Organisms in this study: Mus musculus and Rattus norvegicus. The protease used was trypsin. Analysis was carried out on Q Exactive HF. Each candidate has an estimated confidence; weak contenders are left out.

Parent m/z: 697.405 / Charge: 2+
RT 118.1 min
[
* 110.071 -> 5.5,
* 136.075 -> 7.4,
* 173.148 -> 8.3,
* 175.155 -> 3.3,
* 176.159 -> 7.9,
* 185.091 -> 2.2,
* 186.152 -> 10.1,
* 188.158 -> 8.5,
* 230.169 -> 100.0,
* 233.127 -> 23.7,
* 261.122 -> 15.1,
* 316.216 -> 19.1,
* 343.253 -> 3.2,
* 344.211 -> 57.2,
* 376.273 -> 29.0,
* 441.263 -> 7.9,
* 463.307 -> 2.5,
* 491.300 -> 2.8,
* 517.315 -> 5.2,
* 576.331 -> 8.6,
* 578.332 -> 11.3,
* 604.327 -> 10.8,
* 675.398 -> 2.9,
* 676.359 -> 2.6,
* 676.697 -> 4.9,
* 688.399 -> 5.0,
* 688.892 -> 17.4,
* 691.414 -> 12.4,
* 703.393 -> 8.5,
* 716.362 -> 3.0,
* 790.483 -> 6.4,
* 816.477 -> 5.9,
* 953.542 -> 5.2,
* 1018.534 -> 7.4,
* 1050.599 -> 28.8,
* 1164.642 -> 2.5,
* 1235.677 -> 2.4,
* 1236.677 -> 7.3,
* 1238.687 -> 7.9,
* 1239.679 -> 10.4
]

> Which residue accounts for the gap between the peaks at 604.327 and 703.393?
The gap comes to 99.066. The residue that fits is valine (V), residue mass 99.068.

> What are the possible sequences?
(+229.16)-NPYVLSDK(+229.16)
Match probability: 0.99

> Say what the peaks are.
136.075 [imm. Y], 230.169 [whole tag], 233.127 [internal-PY-CO], 261.122 [internal-PY], 316.216 [a1], 344.211 [b1], 376.273 [y1], 441.263 [b2], 491.300 [y2], 576.331 [a3], 578.332 [y3], 604.327 [b3], 675.398 [a4], 688.399 [precursor-H2O++], 688.892 [precursor-NH3++], 691.414 [y4], 703.393 [b4], 790.483 [y5], 816.477 [b5], 953.542 [y6], 1018.534 [b7], 1050.599 [y7]